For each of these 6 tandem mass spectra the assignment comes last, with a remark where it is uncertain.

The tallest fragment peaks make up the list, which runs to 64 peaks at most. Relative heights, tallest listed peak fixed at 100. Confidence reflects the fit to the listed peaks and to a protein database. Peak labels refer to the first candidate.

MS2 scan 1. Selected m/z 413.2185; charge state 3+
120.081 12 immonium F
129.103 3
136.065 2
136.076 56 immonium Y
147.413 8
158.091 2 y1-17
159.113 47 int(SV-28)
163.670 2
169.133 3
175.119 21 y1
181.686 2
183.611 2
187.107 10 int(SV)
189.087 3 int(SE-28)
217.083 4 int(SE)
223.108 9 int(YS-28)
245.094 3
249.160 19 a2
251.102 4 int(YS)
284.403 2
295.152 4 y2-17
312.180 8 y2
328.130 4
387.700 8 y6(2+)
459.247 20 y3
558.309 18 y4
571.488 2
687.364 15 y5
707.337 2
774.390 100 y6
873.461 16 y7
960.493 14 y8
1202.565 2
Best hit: IYSVSEVFHR with an M+1 precursor
Confidence: 99%
Chemical formula: C57H85N15O16
Calculated mass: 1235.6299 Da
Share of listed intensity explained: 91%
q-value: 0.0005
Measured neutral mass: 1236.634 Da (M+1 peak)
Order not fixed by the main ion series: I1-Y2

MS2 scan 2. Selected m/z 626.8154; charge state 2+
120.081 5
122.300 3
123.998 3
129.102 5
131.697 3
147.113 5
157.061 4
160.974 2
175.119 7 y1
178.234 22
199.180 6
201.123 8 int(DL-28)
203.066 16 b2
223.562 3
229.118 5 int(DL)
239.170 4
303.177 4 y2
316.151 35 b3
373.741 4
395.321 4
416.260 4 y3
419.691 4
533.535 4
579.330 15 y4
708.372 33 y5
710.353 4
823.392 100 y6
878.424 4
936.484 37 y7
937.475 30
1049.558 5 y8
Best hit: SDLLDEYLQR with an M+1 precursor
Confidence: 99%
Chemical formula: C54H86N14O20
Calculated mass: 1250.6143 Da
Share of listed intensity explained: 70%
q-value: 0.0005
Measured neutral mass: 1251.616 Da (M+1 peak)
Order not fixed by the main ion series: S1-D2

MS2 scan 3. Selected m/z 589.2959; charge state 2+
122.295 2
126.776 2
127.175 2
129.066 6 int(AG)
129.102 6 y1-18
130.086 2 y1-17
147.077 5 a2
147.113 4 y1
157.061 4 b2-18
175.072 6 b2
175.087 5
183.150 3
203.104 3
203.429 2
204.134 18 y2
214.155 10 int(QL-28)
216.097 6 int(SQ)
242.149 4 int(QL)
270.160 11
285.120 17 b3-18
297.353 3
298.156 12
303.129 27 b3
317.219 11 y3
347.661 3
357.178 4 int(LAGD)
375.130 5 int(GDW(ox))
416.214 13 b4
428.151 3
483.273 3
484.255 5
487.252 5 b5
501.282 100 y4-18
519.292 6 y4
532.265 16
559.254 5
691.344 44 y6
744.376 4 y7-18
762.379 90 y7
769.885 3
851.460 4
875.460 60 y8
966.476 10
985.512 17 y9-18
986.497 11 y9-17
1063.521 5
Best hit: SSQLAGDW(ox)LGK
Confidence: 90%
Chemical formula: C51H80N14O18
Calculated mass: 1176.5775 Da
Error: -0.2 ppm
Share of listed intensity explained: 83%
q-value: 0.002
Measured neutral mass: 1176.577 Da
Order not fixed by the main ion series: G6-D7

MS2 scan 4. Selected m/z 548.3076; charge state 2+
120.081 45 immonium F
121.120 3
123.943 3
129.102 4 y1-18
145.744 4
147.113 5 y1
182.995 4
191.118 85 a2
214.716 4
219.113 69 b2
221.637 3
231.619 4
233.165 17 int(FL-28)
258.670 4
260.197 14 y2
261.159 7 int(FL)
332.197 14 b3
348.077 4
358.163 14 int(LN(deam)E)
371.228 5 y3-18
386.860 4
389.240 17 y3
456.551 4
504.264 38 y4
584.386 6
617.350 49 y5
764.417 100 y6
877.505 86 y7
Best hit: AFLFLN(deam)EIK
Confidence: 99%
Chemical formula: C54H82N10O14
Calculated mass: 1094.6012 Da
Error: -0.5 ppm
Share of listed intensity explained: 93%
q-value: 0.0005
Measured neutral mass: 1094.601 Da
Order not fixed by the main ion series: A1-F2

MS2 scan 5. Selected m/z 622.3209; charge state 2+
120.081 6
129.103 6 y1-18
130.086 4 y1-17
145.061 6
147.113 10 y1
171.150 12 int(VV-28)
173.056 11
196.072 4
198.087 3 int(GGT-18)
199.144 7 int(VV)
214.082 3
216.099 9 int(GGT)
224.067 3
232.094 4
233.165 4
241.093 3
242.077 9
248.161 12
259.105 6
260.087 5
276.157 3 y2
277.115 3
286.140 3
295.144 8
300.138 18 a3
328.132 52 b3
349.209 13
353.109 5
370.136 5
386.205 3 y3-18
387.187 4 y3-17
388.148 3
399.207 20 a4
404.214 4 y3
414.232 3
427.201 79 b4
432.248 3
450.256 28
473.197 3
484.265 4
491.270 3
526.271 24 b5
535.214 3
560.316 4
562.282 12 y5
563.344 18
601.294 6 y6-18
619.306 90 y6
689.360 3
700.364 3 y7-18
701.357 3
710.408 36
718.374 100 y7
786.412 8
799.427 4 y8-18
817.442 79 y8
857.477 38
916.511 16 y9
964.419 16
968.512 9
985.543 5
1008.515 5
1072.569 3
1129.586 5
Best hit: C(pyrocam)AIVVVGGTQEK
Confidence: 70%
Competing matches: something unlisted 30%
Measured neutral mass: 1242.627 Da

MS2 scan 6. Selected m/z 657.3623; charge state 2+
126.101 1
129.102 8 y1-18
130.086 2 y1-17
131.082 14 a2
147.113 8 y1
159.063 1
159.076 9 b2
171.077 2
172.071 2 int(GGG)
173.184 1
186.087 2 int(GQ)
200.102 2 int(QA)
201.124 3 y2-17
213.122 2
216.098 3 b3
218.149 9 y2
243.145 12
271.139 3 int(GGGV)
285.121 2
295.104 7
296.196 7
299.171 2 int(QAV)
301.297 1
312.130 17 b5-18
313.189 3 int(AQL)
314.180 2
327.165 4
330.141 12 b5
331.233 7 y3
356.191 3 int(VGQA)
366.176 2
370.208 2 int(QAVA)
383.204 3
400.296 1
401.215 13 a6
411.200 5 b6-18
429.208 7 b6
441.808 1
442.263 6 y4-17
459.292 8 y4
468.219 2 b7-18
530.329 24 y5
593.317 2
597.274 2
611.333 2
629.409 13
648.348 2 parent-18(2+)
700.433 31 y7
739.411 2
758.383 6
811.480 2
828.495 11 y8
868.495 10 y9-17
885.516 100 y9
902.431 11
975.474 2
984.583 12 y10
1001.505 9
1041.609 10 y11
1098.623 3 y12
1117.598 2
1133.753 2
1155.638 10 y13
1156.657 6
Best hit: SAGGGVGQAVAQLAK
Confidence: 99%
Chemical formula: C55H96N18O19
Calculated mass: 1312.7099 Da
Error: +0.1 ppm
Share of listed intensity explained: 77%
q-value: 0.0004
Measured neutral mass: 1312.710 Da
Order not fixed by the main ion series: S1-A2, A9-V10

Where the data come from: The study's record names Spodoptera frugiperda and Trichoplusia ni. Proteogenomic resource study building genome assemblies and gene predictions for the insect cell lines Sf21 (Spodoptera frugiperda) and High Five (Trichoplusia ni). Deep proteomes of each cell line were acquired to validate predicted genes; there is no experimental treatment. enzyme=trypsin. The peak lists were processed by MaxQuant, which moves fragments of known charge to their 1+ m/z.